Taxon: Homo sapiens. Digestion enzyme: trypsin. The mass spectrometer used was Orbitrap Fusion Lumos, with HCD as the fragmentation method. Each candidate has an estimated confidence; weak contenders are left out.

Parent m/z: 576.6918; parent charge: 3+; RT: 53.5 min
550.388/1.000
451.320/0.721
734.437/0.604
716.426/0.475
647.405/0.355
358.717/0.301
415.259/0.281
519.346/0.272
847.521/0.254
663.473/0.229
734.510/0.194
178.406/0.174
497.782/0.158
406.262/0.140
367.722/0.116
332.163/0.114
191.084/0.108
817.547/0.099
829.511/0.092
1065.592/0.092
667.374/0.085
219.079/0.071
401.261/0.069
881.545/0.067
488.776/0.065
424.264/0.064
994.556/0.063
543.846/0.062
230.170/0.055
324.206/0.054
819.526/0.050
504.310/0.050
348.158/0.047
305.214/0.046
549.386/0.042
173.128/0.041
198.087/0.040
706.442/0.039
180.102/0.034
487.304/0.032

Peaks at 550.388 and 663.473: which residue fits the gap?
The spacing of 113.085 matches leucine or isoleucine (L/I), whose residue mass is 113.084.

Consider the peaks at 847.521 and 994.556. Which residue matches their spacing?
Gap of 147.035 observed, consistent with residue mass 147.035 for methionine (M) with oxidation.

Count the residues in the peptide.
It contains 10 residues.

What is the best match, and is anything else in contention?
  (tmtpro)-TIQSIM(ox)AIVK(tmtpro)	confident, 99%

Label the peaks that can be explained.
451.32 [y1+], 550.39 [y2+], 663.47 [y3+], 734.51 [y4+], 881.55 [y5+], 406.26 [b1+], 519.35 [b2+], 647.41 [b3+], 734.44 [b4+], 847.52 [b5+], 994.56 [b6+], 1065.59 [b7+], 817.55 [y5-CH4SO+], 716.43 [b4-H2O+], 829.51 [b5-H2O+], 706.44 [a4+], 819.53 [a5+], 191.08 [internal-M(ox)A-CO], 219.08 [internal-M(ox)A], 332.16 [internal-IM(ox)A], 348.16 [internal-SIM(ox)], 305.21 [whole tag]

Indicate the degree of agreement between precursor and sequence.
Taking 576.6910 as the calculated m/z, the error equals +1.4 ppm.

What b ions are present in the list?
b1, b2, b3, b4, b5, b6 and b7.